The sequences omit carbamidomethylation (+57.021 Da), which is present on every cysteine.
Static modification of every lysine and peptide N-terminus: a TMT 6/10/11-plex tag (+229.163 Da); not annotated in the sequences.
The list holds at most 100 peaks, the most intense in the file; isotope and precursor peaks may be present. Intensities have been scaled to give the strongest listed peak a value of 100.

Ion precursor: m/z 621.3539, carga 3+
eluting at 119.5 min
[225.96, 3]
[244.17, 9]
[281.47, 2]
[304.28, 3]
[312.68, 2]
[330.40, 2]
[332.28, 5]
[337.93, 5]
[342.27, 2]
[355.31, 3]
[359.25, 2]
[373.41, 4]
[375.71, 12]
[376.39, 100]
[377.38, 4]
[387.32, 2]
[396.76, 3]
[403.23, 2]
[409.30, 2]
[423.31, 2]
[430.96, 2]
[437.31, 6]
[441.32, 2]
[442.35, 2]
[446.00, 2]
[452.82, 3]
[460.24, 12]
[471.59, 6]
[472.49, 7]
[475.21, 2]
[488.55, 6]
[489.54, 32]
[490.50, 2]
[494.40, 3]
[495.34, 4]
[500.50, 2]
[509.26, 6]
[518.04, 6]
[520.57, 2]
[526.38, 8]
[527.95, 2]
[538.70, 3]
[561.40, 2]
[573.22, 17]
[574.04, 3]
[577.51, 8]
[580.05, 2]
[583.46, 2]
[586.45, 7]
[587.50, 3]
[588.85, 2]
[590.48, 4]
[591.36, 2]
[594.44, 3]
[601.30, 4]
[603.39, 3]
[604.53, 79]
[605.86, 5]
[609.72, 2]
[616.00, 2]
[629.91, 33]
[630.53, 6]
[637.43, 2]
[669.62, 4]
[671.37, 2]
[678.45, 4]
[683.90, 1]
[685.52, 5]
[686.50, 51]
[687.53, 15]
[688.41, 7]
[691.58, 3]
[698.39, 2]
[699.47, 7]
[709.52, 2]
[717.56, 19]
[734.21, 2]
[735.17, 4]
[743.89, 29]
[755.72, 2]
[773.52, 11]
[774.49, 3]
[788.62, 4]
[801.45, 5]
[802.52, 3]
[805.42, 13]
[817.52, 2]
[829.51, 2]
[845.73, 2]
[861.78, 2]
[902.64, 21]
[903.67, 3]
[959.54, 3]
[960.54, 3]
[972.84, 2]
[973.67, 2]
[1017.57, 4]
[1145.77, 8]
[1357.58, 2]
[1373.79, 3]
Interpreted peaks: y1 376.39, y2 489.54, y3 604.53, y4 717.56, y8++ 588.85, b4 686.50, b5 773.52, b6 902.64, b7 1017.57, b8 1145.77, b8++ 573.22, b9++ 629.91, b10 1373.79, b11++ 743.89, y3-H2O 586.45, y1 isotope 377.38, y2 isotope 490.50, b5 isotope 774.49, b6 isotope 903.67
Call: LETISEDQLDLK (high)
Chemical formula: C76[13C]8H142N16[15N]2O28
Error: -2.8 ppm
Cleavages seen: 8 of 11
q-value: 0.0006
Observed mass: 1861.040 Da

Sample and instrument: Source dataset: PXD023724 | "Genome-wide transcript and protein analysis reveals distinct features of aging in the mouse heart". The sample under study is from Mus musculus. Sample details: strain: Diversity Outbred; material: heart; mixed in run: 10 mice of ages 6, 12 and 18 months, both sexes. The protein sample was treated with trypsin for digestion. The spectra come from Orbitrap Fusion, and fragmentation was by CID. Fragment m/z values are accurate only to about 0.5.